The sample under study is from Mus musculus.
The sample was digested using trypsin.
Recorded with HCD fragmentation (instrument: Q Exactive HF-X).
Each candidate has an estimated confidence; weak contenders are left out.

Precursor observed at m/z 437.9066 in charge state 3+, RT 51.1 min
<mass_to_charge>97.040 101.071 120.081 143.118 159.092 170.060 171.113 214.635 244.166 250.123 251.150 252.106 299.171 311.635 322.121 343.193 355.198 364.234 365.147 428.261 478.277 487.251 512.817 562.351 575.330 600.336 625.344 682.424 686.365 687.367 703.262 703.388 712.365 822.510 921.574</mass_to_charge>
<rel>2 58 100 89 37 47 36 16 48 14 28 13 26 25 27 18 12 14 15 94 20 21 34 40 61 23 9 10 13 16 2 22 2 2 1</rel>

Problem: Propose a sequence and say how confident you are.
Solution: IHINFSLDQPK
Conf.: very strong

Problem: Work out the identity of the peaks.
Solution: 101.071 (immonium Q), 120.081 (immonium F), 244.166 (y(2)), 251.150 (b(2)), 355.198 (y(3)-NH3), 364.234 (b(3)), 478.277 (b(4)), 487.251 (y(4)), 600.336 (y(5)), 625.344 (b(5)), 687.367 (y(6))

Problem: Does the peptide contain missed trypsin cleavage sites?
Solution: No missed cleavages.

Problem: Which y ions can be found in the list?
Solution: y2, y4, y5 and y6.

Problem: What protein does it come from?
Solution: Transcription initiation factor TFIID subunit 2 (Taf2, Q8C176), residues 136 to 146.